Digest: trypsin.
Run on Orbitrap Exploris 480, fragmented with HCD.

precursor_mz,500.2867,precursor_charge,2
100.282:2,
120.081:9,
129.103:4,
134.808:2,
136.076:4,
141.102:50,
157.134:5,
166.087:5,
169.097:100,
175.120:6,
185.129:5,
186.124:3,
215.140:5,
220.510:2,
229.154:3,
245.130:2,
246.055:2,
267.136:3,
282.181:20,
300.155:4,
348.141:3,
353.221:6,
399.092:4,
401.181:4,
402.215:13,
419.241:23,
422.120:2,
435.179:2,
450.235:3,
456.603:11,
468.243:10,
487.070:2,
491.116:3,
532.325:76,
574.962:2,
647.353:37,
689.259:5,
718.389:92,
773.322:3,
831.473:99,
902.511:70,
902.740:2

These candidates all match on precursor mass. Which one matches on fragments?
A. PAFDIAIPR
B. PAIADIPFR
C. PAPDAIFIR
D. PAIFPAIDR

Pick B, PAIADIPFR.

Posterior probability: 99%
Fragment matches:
175.120,y1 +R
419.241,y3 +PF
532.325,y4 +I
647.353,y5 +D
718.389,y6 +A
831.473,y7 +I
902.511,y8 +A
169.097,b2 +PA
282.181,b3 +I
353.221,b4 +A
468.243,b5 +D
402.215,y3-17
450.235,b5-18
141.102,a2
157.134,int. AI-28
185.129,int. AI
245.130,int. PF
300.155,int. IAD
120.081,Imm-F